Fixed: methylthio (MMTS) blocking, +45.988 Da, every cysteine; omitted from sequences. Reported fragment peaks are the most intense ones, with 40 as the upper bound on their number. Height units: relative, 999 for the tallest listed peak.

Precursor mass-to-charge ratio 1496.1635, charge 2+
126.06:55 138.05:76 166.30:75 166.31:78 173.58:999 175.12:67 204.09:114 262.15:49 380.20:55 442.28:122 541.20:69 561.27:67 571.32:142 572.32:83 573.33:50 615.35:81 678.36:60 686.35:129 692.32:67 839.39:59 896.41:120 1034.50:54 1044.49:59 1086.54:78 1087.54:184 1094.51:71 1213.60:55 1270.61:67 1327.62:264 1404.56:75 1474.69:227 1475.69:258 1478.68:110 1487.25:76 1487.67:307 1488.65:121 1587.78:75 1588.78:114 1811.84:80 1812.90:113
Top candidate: EGSGGGGGMDDIFSHIFGGGLFGFMGNQSR (0.90)
Mods: none; Calculated mass: 2990.3076 Da; Precursor error: +1.6 ppm; Cleavages seen: 12 of 29; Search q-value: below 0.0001
Assigned peaks: y1 175.12 | y2 262.15 | y5 561.27 | y6 692.32 | y7 839.39 | y8 896.41 | y11 1213.60 | y12 1270.61 | y13 1327.62 | y14 1474.69 | y15 1587.78 | y17 1811.84 | b15 1404.56 | b8-H2O 541.20 | precursor-NH3++ 1487.67 | y14 isotope 1475.69 | y15 isotope 1588.78

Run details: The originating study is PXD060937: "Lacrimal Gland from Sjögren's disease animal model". Origin (species): Mus musculus. Lacrimal glands lysed in 8 M urea buffer, sonicated; 200 µg protein digested with trypsin/Lys-C on S-Trap; nanoLC (C18, 120 min gradient) on Orbitrap Fusion, DDA top-20 HCD, label-free quantitation. Conditions of this sample: material: lacrimal gland; strain: NOR/LtJ (NOD-derived); health: Sjögren's disease model (dry eye); time: 38 weeks of age; extract: urea lysate, S-Trap tryptic digest. Digestion of the proteins employed trypsin. Precursors were fragmented using HCD; instrument: Orbitrap Fusion ETD.